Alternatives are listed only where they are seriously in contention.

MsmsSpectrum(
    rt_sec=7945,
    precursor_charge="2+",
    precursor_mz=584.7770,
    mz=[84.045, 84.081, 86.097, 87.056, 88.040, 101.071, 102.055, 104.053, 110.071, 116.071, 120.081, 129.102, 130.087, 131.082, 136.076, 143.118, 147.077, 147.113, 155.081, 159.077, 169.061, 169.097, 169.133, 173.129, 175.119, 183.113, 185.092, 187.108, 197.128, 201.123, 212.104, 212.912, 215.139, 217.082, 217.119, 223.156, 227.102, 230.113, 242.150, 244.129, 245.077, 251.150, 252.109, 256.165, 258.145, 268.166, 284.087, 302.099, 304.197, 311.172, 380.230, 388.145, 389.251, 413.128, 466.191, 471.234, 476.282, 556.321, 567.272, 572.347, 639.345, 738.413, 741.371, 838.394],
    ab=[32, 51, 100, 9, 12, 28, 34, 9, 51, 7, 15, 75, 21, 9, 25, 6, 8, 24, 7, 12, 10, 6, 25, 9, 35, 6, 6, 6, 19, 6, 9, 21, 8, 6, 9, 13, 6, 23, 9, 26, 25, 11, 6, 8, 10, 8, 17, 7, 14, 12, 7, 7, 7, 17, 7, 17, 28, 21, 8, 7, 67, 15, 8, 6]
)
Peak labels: 84.045 imm. E-H2O; 86.097 imm. L/I; 88.040 imm. D; 102.055 a1; 136.076 imm. Y; 159.077 a2; 169.061 b2-H2O; 175.119 y1; 284.087 b3-H2O; 302.099 b3; 311.172 y5-H2O²⁺; 389.251 y3; 413.128 b4-H2O; 476.282 y4; 639.345 y5; 738.413 y6
Proposed sequence: EGDEVYSTIR (secure, 99%)
Modifications: none | Formula: C49H77N13O20 | Measured neutral mass: 1167.539 Da | Order not fixed by the main ion series: E1-D3, T8-I9

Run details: Organisms in this study: Callithrix jacchus and Mus musculus. The proteins underwent trypsin digestion. Fragment spectra were generated by HCD and measured on Q Exactive HF-X.